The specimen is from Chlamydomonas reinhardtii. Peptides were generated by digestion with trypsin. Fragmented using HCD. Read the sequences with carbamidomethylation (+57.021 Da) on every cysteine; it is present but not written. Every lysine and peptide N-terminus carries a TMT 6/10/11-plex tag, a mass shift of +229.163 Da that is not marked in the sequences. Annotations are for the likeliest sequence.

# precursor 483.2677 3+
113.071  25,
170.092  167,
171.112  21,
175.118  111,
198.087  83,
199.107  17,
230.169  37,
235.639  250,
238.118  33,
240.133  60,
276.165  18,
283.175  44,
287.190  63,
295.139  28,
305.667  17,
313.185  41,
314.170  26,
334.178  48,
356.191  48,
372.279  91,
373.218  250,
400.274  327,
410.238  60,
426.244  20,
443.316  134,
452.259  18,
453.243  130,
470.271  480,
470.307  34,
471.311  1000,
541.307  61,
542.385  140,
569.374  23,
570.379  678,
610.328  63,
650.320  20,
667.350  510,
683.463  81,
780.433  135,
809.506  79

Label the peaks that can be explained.
y1 at 175.118, y2 at 276.165, y3 at 373.218, y4 at 470.271, y4²⁺ at 235.639, y5 at 541.307, b1 at 287.190, b2 at 400.274, b3 at 471.311, b4 at 570.379, b5 at 683.463, y3-NH3 at 356.191, y4-H2O at 452.259, y4-NH3 at 453.243, y6-H3PO4 at 610.328, y6-H3PO4²⁺ at 305.667, y7-H3PO4 at 667.350, y7-H3PO4²⁺ at 334.178, y8-H3PO4 at 780.433, b7-H3PO4 at 809.506, a2 at 372.279, a3 at 443.316, a4 at 542.385, AV internal at 171.112, PT internal at 199.107, tag ion at 230.169

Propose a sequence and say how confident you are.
{"GLAVLGS(ph)APPTR": "99%"}